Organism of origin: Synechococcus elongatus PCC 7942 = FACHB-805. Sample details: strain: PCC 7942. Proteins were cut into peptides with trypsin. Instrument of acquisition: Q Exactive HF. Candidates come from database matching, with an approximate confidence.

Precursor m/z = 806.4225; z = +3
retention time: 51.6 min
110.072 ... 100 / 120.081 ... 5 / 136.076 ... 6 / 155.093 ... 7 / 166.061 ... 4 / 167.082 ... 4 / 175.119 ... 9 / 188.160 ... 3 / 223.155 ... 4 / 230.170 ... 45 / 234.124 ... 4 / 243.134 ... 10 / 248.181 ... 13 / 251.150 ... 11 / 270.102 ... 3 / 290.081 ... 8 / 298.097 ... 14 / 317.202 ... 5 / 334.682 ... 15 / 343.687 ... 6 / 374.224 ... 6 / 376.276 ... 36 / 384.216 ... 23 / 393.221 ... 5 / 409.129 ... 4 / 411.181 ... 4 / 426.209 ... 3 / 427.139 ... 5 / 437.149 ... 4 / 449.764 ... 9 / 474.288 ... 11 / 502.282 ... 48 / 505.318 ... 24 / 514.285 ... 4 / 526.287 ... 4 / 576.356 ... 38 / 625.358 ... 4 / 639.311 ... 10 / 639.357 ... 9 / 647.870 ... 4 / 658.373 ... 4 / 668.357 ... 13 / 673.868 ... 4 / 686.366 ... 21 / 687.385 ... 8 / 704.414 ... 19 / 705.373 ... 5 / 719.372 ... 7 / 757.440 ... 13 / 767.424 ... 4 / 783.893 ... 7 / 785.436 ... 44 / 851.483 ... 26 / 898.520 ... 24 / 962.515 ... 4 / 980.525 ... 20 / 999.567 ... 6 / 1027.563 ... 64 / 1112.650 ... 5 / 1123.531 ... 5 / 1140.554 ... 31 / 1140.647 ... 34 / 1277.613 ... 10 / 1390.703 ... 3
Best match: [TMT6plex]-SGQPSVLELHC[Carbamidomethyl]EFQAEK[TMT6plex]
Estimated confidence: very strong
Formula: C100[13C]8H171N25[15N]2O33S; Monoisotopic mass: 2416.2462 Da; Share of listed intensity explained: 86%; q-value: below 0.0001; Observed mass: 2416.246 Da; Residues whose order the peaks leave open: P4-S5
Assignments:
110.072 ... 100 [immonium H] / 120.081 ... 5 [immonium F] / 136.076 ... 6 [n/a] / 155.093 ... 7 [n/a] / 166.061 ... 4 [n/a] / 167.082 ... 4 [n/a] / 175.119 ... 9 [n/a] / 188.160 ... 3 [n/a] / 223.155 ... 4 [internal LH-CO] / 230.170 ... 45 [cleaved tag] / 234.124 ... 4 [n/a] / 243.134 ... 10 [internal LE] / 248.181 ... 13 [n/a] / 251.150 ... 11 [internal LH] / 270.102 ... 3 [internal HC[Carbamidomethyl]-CO] / 290.081 ... 8 [internal C[Carbamidomethyl]E] / 298.097 ... 14 [internal HC[Carbamidomethyl]] / 317.202 ... 5 [b1] / 334.682 ... 15 [n/a] / 343.687 ... 6 [n/a] / 374.224 ... 6 [b2] / 376.276 ... 36 [y1] / 384.216 ... 23 [n/a] / 393.221 ... 5 [n/a] / 409.129 ... 4 [internal HC[Carbamidomethyl]E-H2O] / 411.181 ... 4 [internal LHC[Carbamidomethyl]] / 426.209 ... 3 [n/a] / 427.139 ... 5 [internal HC[Carbamidomethyl]E] / 437.149 ... 4 [internal C[Carbamidomethyl]EF] / 449.764 ... 9 [n/a] / 474.288 ... 11 [a3] / 502.282 ... 48 [b3] / 505.318 ... 24 [y2] / 514.285 ... 4 [n/a] / 526.287 ... 4 [internal PSVLE] / 576.356 ... 38 [y3] / 625.358 ... 4 [n/a] / 639.311 ... 10 [y8 2+] / 639.357 ... 9 [b10 2+] / 647.870 ... 4 [n/a] / 658.373 ... 4 [a5] / 668.357 ... 13 [b5-H2O] / 673.868 ... 4 [n/a] / 686.366 ... 21 [b5] / 687.385 ... 8 [y4-NH3] / 704.414 ... 19 [y4] / 705.373 ... 5 [n/a] / 719.372 ... 7 [b11 2+] / 757.440 ... 13 [a6] / 767.424 ... 4 [b6-H2O] / 783.893 ... 7 [b12 2+] / 785.436 ... 44 [b6] / 851.483 ... 26 [y5] / 898.520 ... 24 [b7] / 962.515 ... 4 [y6-H2O] / 980.525 ... 20 [y6] / 999.567 ... 6 [a8] / 1027.563 ... 64 [b8] / 1112.650 ... 5 [a9] / 1123.531 ... 5 [y7-NH3] / 1140.554 ... 31 [y7] / 1140.647 ... 34 [b9] / 1277.613 ... 10 [y8] / 1390.703 ... 3 [y9]